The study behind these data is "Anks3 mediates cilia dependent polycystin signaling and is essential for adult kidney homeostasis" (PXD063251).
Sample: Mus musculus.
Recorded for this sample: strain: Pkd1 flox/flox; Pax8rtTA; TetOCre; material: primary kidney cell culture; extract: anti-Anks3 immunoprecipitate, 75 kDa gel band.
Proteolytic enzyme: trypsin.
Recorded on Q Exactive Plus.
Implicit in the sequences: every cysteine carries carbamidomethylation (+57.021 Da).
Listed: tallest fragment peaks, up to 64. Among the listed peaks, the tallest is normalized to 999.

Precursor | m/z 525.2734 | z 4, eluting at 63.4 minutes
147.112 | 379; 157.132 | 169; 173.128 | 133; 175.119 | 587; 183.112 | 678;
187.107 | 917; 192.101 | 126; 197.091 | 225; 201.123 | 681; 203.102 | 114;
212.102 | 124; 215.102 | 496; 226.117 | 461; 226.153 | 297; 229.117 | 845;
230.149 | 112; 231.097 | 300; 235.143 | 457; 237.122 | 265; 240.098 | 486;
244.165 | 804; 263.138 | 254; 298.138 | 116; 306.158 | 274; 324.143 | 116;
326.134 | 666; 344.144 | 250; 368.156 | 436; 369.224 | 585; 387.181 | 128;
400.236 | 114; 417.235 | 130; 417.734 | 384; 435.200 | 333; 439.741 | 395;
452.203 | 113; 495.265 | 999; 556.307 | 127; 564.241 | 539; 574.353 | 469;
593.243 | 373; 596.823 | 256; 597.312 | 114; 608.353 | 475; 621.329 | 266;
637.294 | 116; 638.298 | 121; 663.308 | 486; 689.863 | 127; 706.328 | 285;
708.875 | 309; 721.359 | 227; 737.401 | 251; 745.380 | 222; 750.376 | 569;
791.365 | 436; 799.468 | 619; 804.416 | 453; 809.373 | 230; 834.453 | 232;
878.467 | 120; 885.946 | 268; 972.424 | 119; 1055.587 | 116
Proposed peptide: LDVYTQWHQQPQTTKPK (0.99)
Molecular formula: C95H144N26O28
Theoretical neutral mass: 2097.0643 Da
Mass error: +0.1 ppm
Bond coverage: 10 of 16
Source protein: Palladin (Palld, Q9ET54)
Observed mass: 2097.064 Da
Residues the ladder does not order: L1-D2, T5-Q6, P11-Q12, T13-K15
What each peak is:
147.11 → y1
244.17 → y2
574.35 → y5
799.47 → y7
400.24 → y7++
1055.59 → y9
596.82 → y10++
689.86 → y11++
804.42 → y13++
885.95 → y14++
229.12 → b2
226.15 → y2-H2O
745.38 → y12-NH3++
201.12 → a2
452.20 → internal QWH
556.31 → internal PQTTK